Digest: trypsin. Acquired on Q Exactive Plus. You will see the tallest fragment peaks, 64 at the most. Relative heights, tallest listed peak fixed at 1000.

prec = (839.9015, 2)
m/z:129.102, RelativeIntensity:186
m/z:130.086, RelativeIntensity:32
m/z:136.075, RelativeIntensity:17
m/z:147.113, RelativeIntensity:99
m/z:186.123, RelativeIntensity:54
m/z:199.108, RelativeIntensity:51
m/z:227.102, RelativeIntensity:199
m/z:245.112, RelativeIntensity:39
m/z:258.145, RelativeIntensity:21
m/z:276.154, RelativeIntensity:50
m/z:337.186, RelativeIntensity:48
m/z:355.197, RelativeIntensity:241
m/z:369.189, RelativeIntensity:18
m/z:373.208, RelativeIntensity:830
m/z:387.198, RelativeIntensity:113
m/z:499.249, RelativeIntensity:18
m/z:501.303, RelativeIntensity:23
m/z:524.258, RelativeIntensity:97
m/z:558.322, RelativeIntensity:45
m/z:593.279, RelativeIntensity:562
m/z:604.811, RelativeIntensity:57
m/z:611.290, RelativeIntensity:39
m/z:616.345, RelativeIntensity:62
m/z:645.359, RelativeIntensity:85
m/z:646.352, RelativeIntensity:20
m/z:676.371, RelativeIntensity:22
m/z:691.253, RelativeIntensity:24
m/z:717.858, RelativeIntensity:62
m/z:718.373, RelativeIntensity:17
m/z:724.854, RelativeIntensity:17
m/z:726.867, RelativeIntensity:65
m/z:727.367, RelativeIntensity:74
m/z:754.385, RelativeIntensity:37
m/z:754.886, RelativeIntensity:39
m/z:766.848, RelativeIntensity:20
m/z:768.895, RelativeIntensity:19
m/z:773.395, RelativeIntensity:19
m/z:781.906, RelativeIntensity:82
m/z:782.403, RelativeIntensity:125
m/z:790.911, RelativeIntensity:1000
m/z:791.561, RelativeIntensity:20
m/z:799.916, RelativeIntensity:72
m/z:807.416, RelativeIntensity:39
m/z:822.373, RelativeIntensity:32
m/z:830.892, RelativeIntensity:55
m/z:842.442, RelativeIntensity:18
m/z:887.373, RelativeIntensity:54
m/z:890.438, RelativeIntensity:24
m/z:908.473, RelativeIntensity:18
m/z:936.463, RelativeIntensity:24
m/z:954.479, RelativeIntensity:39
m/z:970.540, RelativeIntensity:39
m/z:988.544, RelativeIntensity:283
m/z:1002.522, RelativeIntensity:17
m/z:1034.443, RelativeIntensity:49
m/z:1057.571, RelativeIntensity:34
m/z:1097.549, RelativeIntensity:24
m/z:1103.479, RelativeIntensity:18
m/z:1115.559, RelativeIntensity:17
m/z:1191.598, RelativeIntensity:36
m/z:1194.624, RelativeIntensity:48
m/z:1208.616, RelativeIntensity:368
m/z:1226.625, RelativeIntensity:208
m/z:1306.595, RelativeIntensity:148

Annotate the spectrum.
147.113 -> y1, 276.154 -> y2, 373.208 -> y3, 501.303 -> y4, 558.322 -> y5, 645.359 -> y6, 988.544 -> y9, 724.854 -> y12^2, 387.198 -> b3, 524.258 -> b4, 691.253 -> b5, 887.373 -> b7, 1034.443 -> b8, 1306.595 -> b11, 766.848 -> b13^2, 129.102 -> y1-H2O, 130.086 -> y1-NH3, 258.145 -> y2-H2O, 355.197 -> y3-H2O, 970.540 -> y9-H2O, 1057.571 -> y10-H3PO4, 1194.624 -> y11-H3PO4, 369.189 -> b3-H2O, 593.279 -> b5-H3PO4, 936.463 -> b8-H3PO4, 1208.616 -> b11-H3PO4, 604.811 -> b11-H3PO4^2, 717.858 -> b13-H3PO4^2, 790.911 -> parent-H3PO4^2, 830.892 -> parent-H2O^2, 186.123 -> GK internal, 199.108 -> PE-CO internal, 227.102 -> PE internal, 616.345 -> PVFSGK internal

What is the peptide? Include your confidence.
{"TERHS(+79.97)PVFSGKPEK": "99%"}

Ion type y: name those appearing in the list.
y1, y2, y3, y4, y5, y6, y9 and y12.

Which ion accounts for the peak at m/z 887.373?
mz=887.373; ion=b7; description=the first 7 residues (TERHSPV), charge 1+

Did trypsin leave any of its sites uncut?
After R3; 1 in total.

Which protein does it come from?
Ankyrin-2 (Ank2, Q8C8R3), residues 1824 to 1837.